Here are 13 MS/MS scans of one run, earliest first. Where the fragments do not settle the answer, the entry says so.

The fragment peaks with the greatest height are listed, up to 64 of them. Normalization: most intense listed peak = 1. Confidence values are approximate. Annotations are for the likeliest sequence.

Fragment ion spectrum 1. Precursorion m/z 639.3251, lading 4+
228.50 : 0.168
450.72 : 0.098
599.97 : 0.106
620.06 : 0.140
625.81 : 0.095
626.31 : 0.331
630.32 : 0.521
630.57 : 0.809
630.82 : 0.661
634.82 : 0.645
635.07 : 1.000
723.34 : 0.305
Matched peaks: 450.72 [y8²⁺] | 634.82 [y11²⁺ +RPD] | 723.34 [b7] | 625.81 [y11-H2O²⁺] | 635.07 [prec-NH3⁴⁺]
Peptide: APRPEGDRPRGPRPDGDRPQGDR, 0.60

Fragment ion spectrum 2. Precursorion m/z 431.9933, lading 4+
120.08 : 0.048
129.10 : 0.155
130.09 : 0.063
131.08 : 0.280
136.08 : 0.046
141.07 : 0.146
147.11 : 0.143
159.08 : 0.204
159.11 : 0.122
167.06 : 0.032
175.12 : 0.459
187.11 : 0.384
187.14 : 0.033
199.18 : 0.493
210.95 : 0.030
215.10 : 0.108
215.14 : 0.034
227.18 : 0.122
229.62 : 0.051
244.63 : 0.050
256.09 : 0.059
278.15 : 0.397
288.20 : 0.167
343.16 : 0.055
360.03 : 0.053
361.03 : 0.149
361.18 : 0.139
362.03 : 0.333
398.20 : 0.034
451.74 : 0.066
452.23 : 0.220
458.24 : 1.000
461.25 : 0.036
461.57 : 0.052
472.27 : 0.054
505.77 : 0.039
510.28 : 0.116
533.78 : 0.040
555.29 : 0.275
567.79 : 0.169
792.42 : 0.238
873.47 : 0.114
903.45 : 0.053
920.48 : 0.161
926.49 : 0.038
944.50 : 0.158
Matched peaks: 175.12 [y1 +R] | 361.18 [y3 +GE] | 458.24 [y4 +P] | 229.62 [y4²⁺] | 555.29 [y5 +P] | 278.15 [y5²⁺] | 227.18 [b2 +IL] | 199.18 [a2] | 187.14 [internal TL-CO] | 215.14 [internal TL]
Peptide: ILSKDKEATLAPPGER, 0.90

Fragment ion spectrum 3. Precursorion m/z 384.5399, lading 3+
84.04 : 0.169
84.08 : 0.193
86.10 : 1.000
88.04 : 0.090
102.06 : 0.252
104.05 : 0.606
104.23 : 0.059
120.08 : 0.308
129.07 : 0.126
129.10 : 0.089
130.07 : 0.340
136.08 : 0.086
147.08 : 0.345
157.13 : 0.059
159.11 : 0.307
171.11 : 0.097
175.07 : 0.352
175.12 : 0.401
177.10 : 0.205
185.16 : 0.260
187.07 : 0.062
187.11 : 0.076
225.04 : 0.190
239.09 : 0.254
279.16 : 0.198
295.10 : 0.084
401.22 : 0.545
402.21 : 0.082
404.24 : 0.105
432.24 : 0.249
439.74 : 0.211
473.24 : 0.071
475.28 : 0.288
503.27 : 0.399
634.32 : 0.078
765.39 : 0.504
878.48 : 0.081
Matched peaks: 765.39 [y6] | 878.48 [y7 +I] | 439.74 [y7²⁺] | 175.07 [b2 +SS] | 129.10 [y1-H2O] | 147.08 [a2] | 84.04 [E-H2O immonium] | 84.08 [K-NH3 immonium] | 86.10 [L/I immonium] | 102.06 [E immonium] | 120.08 [F immonium]
Peptide: SSVIGEEFRK, 0.90
Likely also present: RGFAAMDPER (3+, m/z 383.85): 175.12 [y1] | 401.22 [y3] | 432.24 [b4] | 503.27 [b5] | 634.32 [b6]

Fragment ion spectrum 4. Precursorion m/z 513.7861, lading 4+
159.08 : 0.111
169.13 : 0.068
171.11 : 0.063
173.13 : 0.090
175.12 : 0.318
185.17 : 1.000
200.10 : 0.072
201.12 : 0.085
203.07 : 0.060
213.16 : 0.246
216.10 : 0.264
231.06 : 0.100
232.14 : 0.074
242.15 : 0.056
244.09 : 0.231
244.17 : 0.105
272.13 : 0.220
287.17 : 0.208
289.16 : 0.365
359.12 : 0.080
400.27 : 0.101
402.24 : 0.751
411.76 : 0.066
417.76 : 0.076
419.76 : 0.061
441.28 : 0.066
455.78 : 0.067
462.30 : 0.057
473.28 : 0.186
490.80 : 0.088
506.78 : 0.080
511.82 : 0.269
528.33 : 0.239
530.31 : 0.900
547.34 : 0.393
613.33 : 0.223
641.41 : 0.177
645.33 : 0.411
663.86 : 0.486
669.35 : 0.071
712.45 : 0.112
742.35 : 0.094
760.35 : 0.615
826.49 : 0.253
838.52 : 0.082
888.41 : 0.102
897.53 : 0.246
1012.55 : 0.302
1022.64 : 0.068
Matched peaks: 175.12 [y1 +R] | 289.16 [y2 +N] | 402.24 [y3 +I] | 473.28 [y4 +A] | 530.31 [y5 +G] | 645.33 [y6 +D] | 760.35 [y7 +D] | 888.41 [y9 +GA] | 1022.64 [b11] | 511.82 [b11²⁺] | 547.34 [b12²⁺ +A] | 272.13 [y2-NH3] | 742.35 [y7-H2O] | 171.11 [internal IG] | 173.13 [internal VT-CO] | 200.10 [internal GAA] | 201.12 [internal VT] | 203.07 [internal DD-CO] | 231.06 [internal DD] | 242.15 [internal IGA] | 244.09 [internal GAD] | 359.12 [internal GADD]
Peptide: KGAKPVTVIGAAAGADDGAINR, 0.90
Likely also present: VLTGGVDANALQRPK (3+, m/z 513.63): 213.16 [b2] | 244.17 [y2] | 400.27 [y3] | 528.33 [y4] | 641.41 [y5] | 712.45 [y6] | 826.49 [y7] | 897.53 [y8] | 1012.55 [y9]

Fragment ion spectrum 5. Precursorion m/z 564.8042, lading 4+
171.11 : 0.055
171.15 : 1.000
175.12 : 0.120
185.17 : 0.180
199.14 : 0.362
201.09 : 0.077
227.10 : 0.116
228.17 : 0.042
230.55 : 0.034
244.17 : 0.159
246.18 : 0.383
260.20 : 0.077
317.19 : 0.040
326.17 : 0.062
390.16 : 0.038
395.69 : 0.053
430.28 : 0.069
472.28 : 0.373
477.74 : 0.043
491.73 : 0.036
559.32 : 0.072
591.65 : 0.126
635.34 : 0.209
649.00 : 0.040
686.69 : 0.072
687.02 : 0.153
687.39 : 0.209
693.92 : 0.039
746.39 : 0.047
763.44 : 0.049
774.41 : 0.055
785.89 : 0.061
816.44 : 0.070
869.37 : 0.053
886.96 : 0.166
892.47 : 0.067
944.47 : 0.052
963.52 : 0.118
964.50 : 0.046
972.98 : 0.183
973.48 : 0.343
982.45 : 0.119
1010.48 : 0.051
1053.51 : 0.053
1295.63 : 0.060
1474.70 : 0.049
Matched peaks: 246.18 [y2 +VK] | 472.28 [y4 +PE] | 635.34 [y5 +Y] | 763.44 [y6 +K] | 892.47 [y7 +E] | 963.52 [y8 +A] | 886.96 [y15²⁺] | 591.65 [y15³⁺] | 944.47 [y16²⁺ +D] | 972.98 [y17²⁺ +G] | 649.00 [y17³⁺] | 686.69 [y18³⁺ +I] | 199.14 [b2 +VV] | 228.17 [y2-H2O] | 746.39 [y6-NH3] | 171.15 [a2] | 171.11 [internal IG] | 201.09 [internal AE] | 227.10 [internal PE] | 326.17 [internal PEV] | 390.16 [internal YPE] | 687.02 [y18³⁺+i] | 973.48 [y17²⁺+i]
Peptide: VVIGDGPQREELAEKYPEVK, 0.99

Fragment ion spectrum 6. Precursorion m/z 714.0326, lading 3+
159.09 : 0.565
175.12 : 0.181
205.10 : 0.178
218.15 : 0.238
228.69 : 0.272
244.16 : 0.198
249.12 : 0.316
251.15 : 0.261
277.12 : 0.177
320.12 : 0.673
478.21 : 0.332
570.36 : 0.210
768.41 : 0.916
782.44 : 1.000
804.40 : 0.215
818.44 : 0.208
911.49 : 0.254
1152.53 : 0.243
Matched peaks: 218.15 [y2 +AK] | 570.36 [y6] | 782.44 [y8 +PD] | 768.41 [y16²⁺] | 205.10 [b2 +FG] | 320.12 [b3 +D] | 159.09 [W immonium]
Peptide: FGDWVGKGPNGKDPDVGPVAK, 0.90

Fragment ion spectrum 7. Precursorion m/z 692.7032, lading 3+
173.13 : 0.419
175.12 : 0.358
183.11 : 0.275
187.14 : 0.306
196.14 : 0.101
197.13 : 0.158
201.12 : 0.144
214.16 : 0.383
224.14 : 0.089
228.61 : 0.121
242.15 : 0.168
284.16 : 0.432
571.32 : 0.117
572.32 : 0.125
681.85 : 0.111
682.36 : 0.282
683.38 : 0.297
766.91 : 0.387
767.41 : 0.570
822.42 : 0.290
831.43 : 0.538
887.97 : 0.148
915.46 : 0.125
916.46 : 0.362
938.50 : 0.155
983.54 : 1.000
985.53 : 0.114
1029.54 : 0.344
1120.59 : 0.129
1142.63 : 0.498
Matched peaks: 175.12 [y1 +R] | 983.54 [y8] | 1120.59 [y9 +H] | 681.85 [y12²⁺ +GGQ] | 766.91 [y14²⁺ +GL] | 831.43 [y15²⁺ +E] | 887.97 [y16²⁺ +I] | 938.50 [y17²⁺ +T] | 201.12 [b2 +VT] | 822.42 [y15-H2O²⁺] | 183.11 [b2-H2O] | 284.16 [b3-H2O] | 173.13 [a2] | 197.13 [internal PV] | 767.41 [y14²⁺+i]
Peptide: VTTIEGLGGQHPVQQAWVR, 0.90

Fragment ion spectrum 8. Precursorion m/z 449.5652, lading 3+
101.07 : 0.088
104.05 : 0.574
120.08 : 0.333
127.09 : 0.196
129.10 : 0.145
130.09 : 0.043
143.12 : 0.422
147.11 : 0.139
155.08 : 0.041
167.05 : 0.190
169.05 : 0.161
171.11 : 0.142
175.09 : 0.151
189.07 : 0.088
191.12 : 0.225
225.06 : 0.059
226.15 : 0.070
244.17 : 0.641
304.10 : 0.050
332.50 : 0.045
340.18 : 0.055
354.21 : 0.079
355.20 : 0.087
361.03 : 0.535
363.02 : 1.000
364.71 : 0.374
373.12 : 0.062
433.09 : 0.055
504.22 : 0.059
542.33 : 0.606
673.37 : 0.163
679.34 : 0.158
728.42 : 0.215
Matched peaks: 147.11 [y1 +K] | 244.17 [y2 +P] | 542.33 [y5 +GLQ] | 673.37 [y6 +M] | 504.22 [b5] | 129.10 [y1-H2O] | 130.09 [y1-NH3] | 226.15 [y2-H2O] | 355.20 [y3-NH3] | 304.10 [internal DMG] | 101.07 [Q immonium] | 104.05 [M immonium]
Peptide: LSDMGVAMGLQPK, 0.90

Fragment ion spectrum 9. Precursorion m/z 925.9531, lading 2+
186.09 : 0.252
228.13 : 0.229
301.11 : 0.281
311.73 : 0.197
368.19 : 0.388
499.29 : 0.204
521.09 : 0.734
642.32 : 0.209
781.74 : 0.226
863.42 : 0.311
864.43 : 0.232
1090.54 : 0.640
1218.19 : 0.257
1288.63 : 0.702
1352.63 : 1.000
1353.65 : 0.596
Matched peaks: 863.42 [y9] | 1090.54 [y11 +NL] | 186.09 [b2 +NA] | 301.11 [b3 +D]
Peptide: NADLTM[Oxidation]VNLSGADLSSAR, 0.60

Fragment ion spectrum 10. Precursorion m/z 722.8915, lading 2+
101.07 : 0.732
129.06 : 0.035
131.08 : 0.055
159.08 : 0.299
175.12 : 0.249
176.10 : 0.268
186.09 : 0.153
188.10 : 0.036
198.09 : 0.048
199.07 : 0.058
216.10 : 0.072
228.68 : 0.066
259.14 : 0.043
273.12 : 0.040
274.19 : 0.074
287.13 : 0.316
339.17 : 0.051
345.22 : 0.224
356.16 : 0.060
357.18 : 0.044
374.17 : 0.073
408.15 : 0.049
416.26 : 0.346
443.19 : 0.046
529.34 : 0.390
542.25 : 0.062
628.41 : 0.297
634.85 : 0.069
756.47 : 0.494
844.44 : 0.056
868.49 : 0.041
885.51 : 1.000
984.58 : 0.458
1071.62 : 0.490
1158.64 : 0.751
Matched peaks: 175.12 [y1 +R] | 274.19 [y2 +V] | 345.22 [y3 +A] | 416.26 [y4 +A] | 529.34 [y5 +L] | 628.41 [y6 +V] | 756.47 [y7 +Q] | 885.51 [y8 +E] | 984.58 [y9 +V] | 1071.62 [y10 +S] | 1158.64 [y11 +S] | 159.08 [b2 +TG] | 287.13 [b3 +Q] | 374.17 [b4 +S] | 868.49 [y8-NH3] | 634.85 [y12-H2O²⁺] | 356.16 [b4-H2O] | 443.19 [b5-H2O] | 542.25 [b6-H2O] | 131.08 [a2] | 259.14 [a3] | 186.09 [internal GQ] | 188.10 [internal QS-CO] | 198.09 [internal QS-H2O] | 216.10 [internal QS] | 273.12 [internal GQS] | 339.17 [internal VEQ-H2O] | 357.18 [internal VEQ] | 101.07 [Q immonium]
Peptide: TGQSSVEQVLAAVR, 0.99

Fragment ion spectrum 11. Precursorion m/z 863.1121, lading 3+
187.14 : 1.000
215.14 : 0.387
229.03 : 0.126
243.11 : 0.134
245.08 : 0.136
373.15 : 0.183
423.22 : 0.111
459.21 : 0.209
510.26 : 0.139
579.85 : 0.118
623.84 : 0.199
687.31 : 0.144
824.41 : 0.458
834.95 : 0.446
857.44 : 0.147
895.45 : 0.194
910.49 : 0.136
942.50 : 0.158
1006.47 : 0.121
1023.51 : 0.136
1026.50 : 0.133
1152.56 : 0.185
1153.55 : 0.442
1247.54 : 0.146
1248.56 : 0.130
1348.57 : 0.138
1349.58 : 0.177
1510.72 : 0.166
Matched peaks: 623.84 [y11²⁺] | 834.95 [y15²⁺] | 942.50 [y17²⁺ +TN] | 243.11 [b2 +QN] | 510.26 [y9-NH3²⁺] | 373.15 [b3-NH3] | 459.21 [b4-H2O] | 687.31 [b6-NH3] | 857.44 [prec-NH3³⁺] | 423.22 [internal PPID]
Peptide: QNFSQVTNPPIDPLRETGVM[Oxidation]SLK, 0.60

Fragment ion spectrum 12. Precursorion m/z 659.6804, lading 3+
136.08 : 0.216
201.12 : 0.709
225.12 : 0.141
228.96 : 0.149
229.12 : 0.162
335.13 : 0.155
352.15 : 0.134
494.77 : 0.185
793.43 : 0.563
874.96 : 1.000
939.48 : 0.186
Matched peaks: 494.77 [y9²⁺] | 793.43 [y15²⁺] | 874.96 [y16²⁺ +Y] | 939.48 [y17²⁺ +E] | 229.12 [b2 +VE] | 201.12 [a2] | 136.08 [Y immonium]
Peptide: VEYGNVIVDLGRGEGIMR, 0.60

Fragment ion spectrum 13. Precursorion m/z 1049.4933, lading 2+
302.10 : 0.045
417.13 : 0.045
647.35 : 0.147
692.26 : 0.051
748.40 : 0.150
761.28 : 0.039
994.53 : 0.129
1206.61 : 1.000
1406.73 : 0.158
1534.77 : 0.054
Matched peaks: 647.35 [y5] | 748.40 [y6 +T] | 994.53 [y8 +FV] | 1206.61 [y10 +PD] | 1406.73 [y12 +SI] | 302.10 [b3 +DGE] | 417.13 [b4 +D] | 692.26 [b7 +FGA] | 761.28 [b8-H2O]
Peptide: DGEDFGASIPDFVTPEFVR, 0.90

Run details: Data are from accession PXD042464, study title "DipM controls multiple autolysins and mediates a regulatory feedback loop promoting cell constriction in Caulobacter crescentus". Sample: Caulobacter vibrioides. Recorded for this sample: strain: NA1000 derivative; material: cells; extract: anti-FLAG co-immunoprecipitation after formaldehyde crosslinking. Proteolysis was carried out with trypsin. These are HCD spectra acquired on Q Exactive Plus.